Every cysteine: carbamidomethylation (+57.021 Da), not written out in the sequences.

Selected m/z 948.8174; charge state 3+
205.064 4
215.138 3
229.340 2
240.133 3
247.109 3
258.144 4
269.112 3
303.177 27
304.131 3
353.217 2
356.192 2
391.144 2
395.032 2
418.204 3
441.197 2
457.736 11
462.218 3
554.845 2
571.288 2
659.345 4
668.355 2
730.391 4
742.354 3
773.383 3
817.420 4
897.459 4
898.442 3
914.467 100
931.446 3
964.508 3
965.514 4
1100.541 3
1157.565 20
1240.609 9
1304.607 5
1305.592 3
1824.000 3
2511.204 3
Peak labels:
ion	m/z
y3 +GAR	303.177
y4 +D	418.204
y6 +QI	659.345
y7 +A	730.391
y8 +S	817.420
y9 +P	914.467
y9++	457.736
y10 +W	1100.541
y11 +G	1157.565
y12 +M[+15.9949]	1304.607
b3 +LGS	258.144
y12-CH4SO	1240.609
b3-H2O	240.133
b4-H2O	353.217
internal M[+15.9949]G	205.064
internal VM[+15.9949]	247.109
internal VM[+15.9949]G	304.131
internal M[+15.9949]GW	391.144
Sequence: LGSLSTQALVDGLWVM[+15.9949]GWPSAQIDGAR
How sure: strong
Chemical formula: C126H198N34O39S
Calculated mass: 2843.4276 Da
Precursor error: +1.0 ppm
Share of listed intensity explained: 79%
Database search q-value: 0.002
From protein: Demethylmenaquinone methyltransferase (PTTT1_LOCUS46377, A0A8J9T519)
Residues: 40-66
Precursor neutral mass: 2843.430 Da
Order taken from the database: L1-S3, L4-V15, Q22-I23, G25-R27

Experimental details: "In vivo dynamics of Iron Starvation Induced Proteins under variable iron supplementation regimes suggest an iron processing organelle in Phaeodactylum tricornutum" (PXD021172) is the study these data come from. The specimen is from Phaeodactylum tricornutum. Recorded for this sample: material: cells. The digestion used trypsin. Analysis was carried out on Q Exactive Plus.